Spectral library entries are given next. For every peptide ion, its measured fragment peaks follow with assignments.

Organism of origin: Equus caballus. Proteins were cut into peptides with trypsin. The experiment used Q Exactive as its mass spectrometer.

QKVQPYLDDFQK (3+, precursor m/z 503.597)
- 130.087 / 10.4 <y1-NH3>
- 136.076 / 55.1 <Imm-Y>
- 147.113 / 15.9 <y1>
- 149.045 / 12.6
- 165.102 / 7.9
- 167.056 / 35.7
- 175.119 / 7.1
- 181.097 / 5.5
- 187.108 / 6.8
- 187.144 / 4.9
- 195.113 / 7.2
- 203.139 / 5.7
- 209.092 / 6.3
- 222.124 / 6.3
- 228.135 / 8.6 <internal VQ>
- 229.118 / 7.3 <internal LD>
- 231.061 / 5.7 <internal DD>
- 233.129 / 34.9 <internal PY-CO>
- 235.108 / 11.5
- 239.095 / 12.7
- 239.150 / 14.5 <b2-H2O>
- 240.134 / 24.1 <b2-NH3>
- 257.161 / 16.7 <b2>
- 258.145 / 31.1 <y2-NH3>
- 261.124 / 12.4 <internal PY>
- 275.172 / 12.8 <y2>
- 276.135 / 16.0 <internal FQ>
- 281.051 / 6.9
- 299.062 / 100.0
- 321.192 / 14.1
- 323.172 / 6.0
- 337.187 / 8.8
- 338.218 / 4.9 <b3-H2O>
- 339.202 / 10.5 <b3-NH3>
- 344.145 / 22.5 <internal LDD>
- 344.977 / 24.2
- 351.166 / 14.2
- 356.229 / 11.0 <b3>
- 358.176 / 7.1
- 359.028 / 14.7
- 378.130 / 10.1 <internal DDF>
- 387.203 / 7.8
- 415.037 / 17.3
- 422.240 / 27.1 <y3>
- 432.224 / 7.7
- 436.255 / 5.1
- 450.233 / 6.1
- 453.282 / 6.4 <internal KVQP>
- 463.219 / 10.5
- 466.277 / 6.7 <b4-H2O>
- 467.261 / 15.3 <b4-NH3>
- 474.271 / 7.6
- 484.288 / 6.1 <b4>
- 491.214 / 5.1 <internal LDDF>
- 500.251 / 7.2
- 537.267 / 18.6 <y4>
- 564.316 / 6.3 <b5-NH3>
- 584.321 / 4.9
- 585.303 / 5.8
- 602.330 / 6.3
- 652.294 / 35.6 <y5>
- 727.380 / 6.3 <b6-NH3>
- 765.379 / 35.2 <y6>
- 928.443 / 5.8 <y7>
Conf.: 99%

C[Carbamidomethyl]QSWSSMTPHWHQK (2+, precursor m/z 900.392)
- 130.066 / 12.4
- 133.043 / 41.9 <a1>
- 136.076 / 19.0
- 138.055 / 32.7
- 147.113 / 10.3 <y1>
- 153.066 / 8.8
- 159.092 / 26.6 <Imm-W>
- 161.038 / 19.3
- 175.119 / 14.7
- 178.065 / 100.0
- 181.061 / 36.3
- 198.088 / 14.5 <internal QS-H2O>
- 204.087 / 10.4
- 216.099 / 6.0 <internal QS>
- 221.116 / 11.4
- 235.119 / 28.6 <internal PH>
- 249.098 / 9.8
- 250.082 / 8.4
- 257.161 / 16.5 <y2-H2O>
- 258.145 / 38.9 <y2-NH3>
- 266.125 / 22.9 <internal HQ>
- 268.093 / 10.0
- 271.087 / 8.4 <b2-H2O>
- 272.070 / 37.5 <b2-NH3>
- 274.119 / 13.6 <internal SW>
- 275.172 / 18.8 <y2>
- 289.097 / 96.1 <b2>
- 324.146 / 28.7 <internal HW>
- 341.092 / 12.0
- 358.118 / 43.9 <b3-H2O>
- 376.129 / 68.6 <b3>
- 412.231 / 43.1 <y3>
- 544.197 / 14.1 <b4-H2O>
- 558.258 / 11.7 <internal PHWH>
- 598.310 / 34.0 <y4>
- 686.316 / 11.2 <internal PHWHQ>
- 735.368 / 11.9 <y5>
- 827.353 / 10.3
- 832.422 / 55.7 <y6>
- 1151.531 / 15.6
- 1238.577 / 26.5 <y10>
- 1424.653 / 12.5 <y11>
- 1511.686 / 12.8 <y12>
Conf.: 99%